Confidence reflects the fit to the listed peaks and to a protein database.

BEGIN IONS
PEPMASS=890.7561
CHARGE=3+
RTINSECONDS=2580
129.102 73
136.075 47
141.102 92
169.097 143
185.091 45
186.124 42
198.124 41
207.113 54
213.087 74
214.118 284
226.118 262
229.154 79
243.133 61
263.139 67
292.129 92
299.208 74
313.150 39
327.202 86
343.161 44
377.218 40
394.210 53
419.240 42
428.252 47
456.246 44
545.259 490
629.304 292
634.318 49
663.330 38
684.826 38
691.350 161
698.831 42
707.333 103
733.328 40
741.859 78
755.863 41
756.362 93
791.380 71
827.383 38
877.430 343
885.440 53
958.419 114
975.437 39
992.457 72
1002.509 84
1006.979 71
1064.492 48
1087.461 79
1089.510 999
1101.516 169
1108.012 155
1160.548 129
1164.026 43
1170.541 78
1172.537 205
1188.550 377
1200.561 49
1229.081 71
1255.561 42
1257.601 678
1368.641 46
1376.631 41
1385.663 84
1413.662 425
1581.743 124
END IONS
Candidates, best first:
1) GGVLESDARSESPQPAPDWGSQRPF, probability 99%
Modified residues: none; Molecular formula: C115H172N34O40; Explained intensity: 86%; Measured neutral mass: 2669.246 Da
Peak labels: 263.139 = y2 | 419.240 = y3 | 691.350 = y6 | 877.430 = y7 | 992.457 = y8 | 1089.510 = y9 | 545.259 = y9++ | 1160.548 = y10 | 1257.601 = y11 | 629.304 = y11++ | 1385.663 = y12 | 741.859 = y13++ | 1006.979 = y18++ | 1064.492 = y19++ | 1108.012 = y20++ | 1172.537 = y21++ | 1229.081 = y22++ | 214.118 = b3 | 327.202 = b4 | 456.246 = b5 | 885.440 = b9 | 1101.516 = b11 | 1188.550 = b12 | 1413.662 = b14 | 707.333 = b14++ | 755.863 = b15++ | 1581.743 = b16 | 791.380 = b16++ | 975.437 = y8-NH3 | 1368.641 = y12-NH3 | 684.826 = y12-NH3++ | 1164.026 = y21-NH3++ | 1170.541 = b12-H2O | 186.124 = a3 | 299.208 = a4 | 428.252 = a5 | 141.102 = PA-CO internal | 169.097 = PA internal | 185.091 = SP internal | 198.124 = PQ-CO internal | 213.087 = PD internal | 226.118 = PQ internal | 243.133 = LE internal | 313.150 = SPQ internal | 394.210 = PQPA internal

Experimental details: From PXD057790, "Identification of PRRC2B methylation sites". Taxon: Homo sapiens. Sample details: strain: HEK 293T; extract: chymotrypsin digest. Cleavage enzyme: chymotrypsin. Instrument: Q Exactive (fragmentation by HCD).